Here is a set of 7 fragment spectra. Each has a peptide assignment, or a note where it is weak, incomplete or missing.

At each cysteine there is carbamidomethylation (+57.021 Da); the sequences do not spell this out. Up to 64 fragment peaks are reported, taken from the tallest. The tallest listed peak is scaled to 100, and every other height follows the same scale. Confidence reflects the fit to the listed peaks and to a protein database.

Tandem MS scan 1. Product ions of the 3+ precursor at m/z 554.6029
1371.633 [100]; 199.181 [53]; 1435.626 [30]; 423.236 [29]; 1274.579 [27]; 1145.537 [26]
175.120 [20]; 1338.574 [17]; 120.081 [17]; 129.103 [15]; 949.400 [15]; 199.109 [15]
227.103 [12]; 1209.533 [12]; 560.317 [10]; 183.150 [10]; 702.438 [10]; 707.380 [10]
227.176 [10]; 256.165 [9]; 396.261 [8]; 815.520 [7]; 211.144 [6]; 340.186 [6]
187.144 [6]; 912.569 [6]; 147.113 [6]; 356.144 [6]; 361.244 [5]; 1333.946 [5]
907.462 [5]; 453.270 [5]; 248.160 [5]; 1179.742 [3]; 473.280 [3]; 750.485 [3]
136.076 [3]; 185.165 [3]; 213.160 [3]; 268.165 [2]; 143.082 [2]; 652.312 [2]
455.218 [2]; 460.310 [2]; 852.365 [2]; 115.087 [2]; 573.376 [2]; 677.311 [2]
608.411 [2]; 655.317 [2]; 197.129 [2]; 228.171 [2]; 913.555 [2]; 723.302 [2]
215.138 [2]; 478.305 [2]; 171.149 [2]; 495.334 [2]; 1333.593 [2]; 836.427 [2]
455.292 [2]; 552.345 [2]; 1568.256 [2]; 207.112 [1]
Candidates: unassigned

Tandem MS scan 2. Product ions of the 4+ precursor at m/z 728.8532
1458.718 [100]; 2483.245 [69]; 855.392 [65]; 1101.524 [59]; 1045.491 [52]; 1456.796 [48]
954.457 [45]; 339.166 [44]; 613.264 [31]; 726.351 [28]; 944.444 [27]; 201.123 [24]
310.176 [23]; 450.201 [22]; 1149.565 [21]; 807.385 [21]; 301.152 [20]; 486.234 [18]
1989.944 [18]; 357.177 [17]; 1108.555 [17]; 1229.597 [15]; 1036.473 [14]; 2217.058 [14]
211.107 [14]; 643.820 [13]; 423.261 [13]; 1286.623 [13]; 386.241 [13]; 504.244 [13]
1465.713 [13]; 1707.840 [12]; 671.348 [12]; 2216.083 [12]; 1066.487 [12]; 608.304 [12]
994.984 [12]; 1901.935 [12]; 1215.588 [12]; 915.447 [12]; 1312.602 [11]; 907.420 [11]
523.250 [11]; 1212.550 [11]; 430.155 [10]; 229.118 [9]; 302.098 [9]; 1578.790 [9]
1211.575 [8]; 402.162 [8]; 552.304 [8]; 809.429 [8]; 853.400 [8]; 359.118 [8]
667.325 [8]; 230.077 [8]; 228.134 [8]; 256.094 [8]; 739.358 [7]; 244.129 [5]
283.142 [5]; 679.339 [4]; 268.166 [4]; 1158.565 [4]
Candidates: unknown

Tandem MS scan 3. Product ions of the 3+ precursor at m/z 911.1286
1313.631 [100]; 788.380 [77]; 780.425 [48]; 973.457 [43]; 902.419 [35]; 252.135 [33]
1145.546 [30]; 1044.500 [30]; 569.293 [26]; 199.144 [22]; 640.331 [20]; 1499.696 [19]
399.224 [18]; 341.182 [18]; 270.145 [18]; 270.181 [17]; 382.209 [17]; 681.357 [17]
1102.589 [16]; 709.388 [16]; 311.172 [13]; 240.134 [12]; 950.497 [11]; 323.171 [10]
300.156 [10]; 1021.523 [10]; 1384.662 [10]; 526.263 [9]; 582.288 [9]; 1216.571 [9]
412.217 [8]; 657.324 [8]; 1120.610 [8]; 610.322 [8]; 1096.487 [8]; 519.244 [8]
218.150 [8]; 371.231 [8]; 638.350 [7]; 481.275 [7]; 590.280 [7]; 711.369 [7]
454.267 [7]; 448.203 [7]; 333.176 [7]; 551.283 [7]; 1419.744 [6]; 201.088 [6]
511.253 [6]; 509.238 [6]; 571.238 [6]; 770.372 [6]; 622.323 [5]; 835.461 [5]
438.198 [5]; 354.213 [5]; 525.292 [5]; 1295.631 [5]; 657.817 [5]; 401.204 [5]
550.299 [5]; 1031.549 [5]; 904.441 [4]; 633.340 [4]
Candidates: unidentified

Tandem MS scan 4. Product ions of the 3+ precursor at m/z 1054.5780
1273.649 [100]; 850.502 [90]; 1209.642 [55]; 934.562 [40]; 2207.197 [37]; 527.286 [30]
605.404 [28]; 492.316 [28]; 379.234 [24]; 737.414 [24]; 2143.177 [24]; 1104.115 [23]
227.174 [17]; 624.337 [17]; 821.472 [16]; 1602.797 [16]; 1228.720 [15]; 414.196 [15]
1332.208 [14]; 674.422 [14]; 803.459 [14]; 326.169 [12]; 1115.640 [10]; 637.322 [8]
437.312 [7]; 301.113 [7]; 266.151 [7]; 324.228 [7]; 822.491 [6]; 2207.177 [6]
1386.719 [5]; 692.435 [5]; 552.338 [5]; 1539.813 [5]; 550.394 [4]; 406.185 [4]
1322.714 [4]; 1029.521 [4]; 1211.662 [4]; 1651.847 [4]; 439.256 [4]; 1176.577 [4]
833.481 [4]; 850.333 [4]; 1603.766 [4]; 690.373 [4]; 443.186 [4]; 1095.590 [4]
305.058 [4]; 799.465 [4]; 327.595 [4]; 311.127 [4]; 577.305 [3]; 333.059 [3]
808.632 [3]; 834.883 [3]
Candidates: no reliable match

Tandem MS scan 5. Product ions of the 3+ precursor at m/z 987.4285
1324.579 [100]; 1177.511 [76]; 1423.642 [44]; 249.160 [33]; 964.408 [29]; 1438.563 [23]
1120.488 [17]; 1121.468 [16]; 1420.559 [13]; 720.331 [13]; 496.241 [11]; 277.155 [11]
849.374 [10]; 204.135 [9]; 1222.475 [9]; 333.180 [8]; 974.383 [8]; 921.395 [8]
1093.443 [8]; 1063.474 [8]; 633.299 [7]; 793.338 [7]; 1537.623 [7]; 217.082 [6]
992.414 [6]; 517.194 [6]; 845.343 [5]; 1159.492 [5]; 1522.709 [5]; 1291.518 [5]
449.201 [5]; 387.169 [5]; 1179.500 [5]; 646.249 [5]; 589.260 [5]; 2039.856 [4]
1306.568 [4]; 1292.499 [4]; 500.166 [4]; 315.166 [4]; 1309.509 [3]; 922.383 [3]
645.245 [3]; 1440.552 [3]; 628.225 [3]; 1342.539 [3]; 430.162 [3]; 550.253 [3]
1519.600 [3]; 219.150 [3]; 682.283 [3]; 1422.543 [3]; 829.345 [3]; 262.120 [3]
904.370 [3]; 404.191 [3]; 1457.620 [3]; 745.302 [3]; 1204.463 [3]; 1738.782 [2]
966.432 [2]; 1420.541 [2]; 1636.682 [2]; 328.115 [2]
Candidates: not identified

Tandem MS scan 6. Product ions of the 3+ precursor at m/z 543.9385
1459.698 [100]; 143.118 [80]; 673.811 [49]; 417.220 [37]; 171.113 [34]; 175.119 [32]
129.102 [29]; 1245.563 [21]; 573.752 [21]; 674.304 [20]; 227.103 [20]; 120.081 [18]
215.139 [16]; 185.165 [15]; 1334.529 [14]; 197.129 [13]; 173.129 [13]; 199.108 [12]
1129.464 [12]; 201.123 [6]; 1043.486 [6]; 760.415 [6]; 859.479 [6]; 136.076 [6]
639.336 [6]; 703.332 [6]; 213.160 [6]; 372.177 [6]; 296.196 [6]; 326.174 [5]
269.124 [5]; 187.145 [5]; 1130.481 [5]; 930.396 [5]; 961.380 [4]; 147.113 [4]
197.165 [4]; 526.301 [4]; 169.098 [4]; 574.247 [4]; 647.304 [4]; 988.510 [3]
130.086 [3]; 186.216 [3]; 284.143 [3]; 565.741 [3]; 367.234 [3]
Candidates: unassigned

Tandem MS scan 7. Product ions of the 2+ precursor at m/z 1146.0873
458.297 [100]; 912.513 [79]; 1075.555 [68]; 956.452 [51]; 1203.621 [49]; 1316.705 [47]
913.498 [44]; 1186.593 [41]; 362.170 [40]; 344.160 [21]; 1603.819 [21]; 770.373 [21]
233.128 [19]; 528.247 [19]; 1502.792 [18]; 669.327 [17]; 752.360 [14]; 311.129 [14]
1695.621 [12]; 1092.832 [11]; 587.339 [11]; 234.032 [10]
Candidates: {"GVIDMIQAFIDEQTAERAKR": 0.60}
Fragment assignments: 1316.705 (y(11)), 1203.621 (b(11)), 1186.593 (b(11)-NH3)

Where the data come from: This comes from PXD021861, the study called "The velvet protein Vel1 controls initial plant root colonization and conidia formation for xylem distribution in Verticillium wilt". The sample comes from Verticillium dahliae JR2. Proteolytic enzyme: trypsin. Mass spectrometer: Q Exactive HF. These are deconvoluted peaks, so an ion of higher charge, the precursor included, can appear at its 1+ m/z.